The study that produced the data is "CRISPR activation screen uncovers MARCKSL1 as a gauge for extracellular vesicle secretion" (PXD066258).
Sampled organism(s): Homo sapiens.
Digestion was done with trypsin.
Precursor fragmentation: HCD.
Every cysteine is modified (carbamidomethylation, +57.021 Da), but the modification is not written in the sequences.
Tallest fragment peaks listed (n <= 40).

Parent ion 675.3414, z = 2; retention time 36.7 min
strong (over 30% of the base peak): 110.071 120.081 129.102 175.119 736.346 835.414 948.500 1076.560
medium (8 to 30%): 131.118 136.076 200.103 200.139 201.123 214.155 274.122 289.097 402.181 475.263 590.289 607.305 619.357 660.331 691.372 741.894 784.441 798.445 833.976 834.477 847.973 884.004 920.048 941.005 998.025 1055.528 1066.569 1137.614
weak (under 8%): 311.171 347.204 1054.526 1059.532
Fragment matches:
| m/z | ion |
|---|---|
| 175.119 | y1 |
| 607.305 | y5 |
| 736.346 | y6 |
| 835.414 | y7 |
| 948.500 | y8 |
| 1076.560 | y9 |
| 274.122 | b2 |
| 402.181 | b3 |
| 1059.532 | y9-NH3 |
Best hit: LCQLVEVMMAR 99%
Chemical formula: C56H100N16O16S3; Calculated mass: 1348.6665 Da; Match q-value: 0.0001; Species: Homo sapiens